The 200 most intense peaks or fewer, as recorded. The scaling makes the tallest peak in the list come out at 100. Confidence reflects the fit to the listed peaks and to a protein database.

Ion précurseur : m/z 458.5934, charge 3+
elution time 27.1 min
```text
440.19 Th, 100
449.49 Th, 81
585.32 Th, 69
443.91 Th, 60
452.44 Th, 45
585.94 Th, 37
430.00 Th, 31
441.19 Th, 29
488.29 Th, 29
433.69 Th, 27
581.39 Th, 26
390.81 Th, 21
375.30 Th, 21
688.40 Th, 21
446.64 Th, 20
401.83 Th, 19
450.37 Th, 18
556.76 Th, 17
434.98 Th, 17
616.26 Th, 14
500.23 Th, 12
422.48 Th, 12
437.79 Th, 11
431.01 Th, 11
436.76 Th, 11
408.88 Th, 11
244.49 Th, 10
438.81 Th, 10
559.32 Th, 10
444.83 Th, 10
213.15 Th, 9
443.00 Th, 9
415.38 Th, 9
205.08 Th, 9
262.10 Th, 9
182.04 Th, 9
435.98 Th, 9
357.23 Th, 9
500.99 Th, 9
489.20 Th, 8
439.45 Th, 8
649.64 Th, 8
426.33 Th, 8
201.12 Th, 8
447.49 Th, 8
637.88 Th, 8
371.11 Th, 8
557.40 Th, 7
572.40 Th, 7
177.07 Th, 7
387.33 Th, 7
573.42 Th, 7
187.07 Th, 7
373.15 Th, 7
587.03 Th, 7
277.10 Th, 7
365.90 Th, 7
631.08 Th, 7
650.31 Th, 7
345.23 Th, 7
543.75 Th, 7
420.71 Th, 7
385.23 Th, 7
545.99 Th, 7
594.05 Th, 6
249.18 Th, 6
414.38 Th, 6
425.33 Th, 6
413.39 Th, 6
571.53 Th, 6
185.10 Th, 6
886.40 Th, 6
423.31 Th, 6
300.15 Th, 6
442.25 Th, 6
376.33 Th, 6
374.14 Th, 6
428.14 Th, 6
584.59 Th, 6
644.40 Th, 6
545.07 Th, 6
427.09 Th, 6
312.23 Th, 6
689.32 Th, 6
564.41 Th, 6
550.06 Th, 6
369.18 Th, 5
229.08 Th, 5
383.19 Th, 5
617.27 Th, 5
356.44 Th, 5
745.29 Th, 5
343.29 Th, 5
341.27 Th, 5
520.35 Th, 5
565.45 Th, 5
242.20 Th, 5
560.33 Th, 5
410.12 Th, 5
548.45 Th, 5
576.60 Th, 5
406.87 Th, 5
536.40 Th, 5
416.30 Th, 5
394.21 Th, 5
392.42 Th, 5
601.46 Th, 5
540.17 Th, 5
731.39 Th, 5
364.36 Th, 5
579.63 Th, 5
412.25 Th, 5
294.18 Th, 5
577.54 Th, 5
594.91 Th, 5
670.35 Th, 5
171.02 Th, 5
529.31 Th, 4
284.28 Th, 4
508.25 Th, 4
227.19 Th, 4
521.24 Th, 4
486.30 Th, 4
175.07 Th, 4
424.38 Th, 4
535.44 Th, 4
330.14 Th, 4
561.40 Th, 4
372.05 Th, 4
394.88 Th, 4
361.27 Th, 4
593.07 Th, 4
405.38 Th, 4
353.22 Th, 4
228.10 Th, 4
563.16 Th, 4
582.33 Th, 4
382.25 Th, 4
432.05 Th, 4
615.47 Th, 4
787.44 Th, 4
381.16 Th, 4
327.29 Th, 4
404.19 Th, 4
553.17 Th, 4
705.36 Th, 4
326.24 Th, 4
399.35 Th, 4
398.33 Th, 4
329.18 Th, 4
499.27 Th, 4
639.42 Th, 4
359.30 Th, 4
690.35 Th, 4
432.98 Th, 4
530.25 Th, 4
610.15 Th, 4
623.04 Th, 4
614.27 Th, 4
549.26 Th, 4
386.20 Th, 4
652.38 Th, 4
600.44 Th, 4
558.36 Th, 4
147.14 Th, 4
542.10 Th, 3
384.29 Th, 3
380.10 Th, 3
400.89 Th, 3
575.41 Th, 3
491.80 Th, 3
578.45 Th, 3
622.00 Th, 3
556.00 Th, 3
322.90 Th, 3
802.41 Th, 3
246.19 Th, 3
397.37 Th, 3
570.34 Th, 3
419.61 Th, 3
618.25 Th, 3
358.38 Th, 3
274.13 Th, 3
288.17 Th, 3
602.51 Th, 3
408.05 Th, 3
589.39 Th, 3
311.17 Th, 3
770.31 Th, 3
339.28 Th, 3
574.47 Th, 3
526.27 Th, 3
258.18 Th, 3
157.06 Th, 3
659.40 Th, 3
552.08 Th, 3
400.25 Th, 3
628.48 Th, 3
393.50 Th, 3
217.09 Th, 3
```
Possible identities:
1) GFGPRSQGVILSR	99%
Chemical formula: C60H100N20O17
Error: +0.6 ppm
Explained intensity: 20%
Bond coverage: 4 of 12
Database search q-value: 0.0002
Precursor neutral mass: 1372.758 Da
Cleavage: one end was not made by the enzyme
Stretches of unproven order: G1-F2, G3-R5, S6-V9, L11-R13
Assigned peaks: y_11(2+) 585.32, b_9(2+) 443.91, parent-H2O(3+) 452.44, y_8(2+) 430.00, y_4 488.29, y_11(3+) 390.81, y_3 375.30, b_11(2+) or y_10(2+) 556.76, b_10(2+) 500.23, b_2 205.08, y_2 or b_3 262.10, y_4 M+1 489.20, y_3 M+1 376.33

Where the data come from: The sample: run type: standard; material: synthetic tryptic peptide pool. Fragmentation by CID; spectra measured on Orbitrap Fusion ETD. Low-resolution MS/MS; allow 0.5 m/z on fragment masses. Source: synthetic peptides.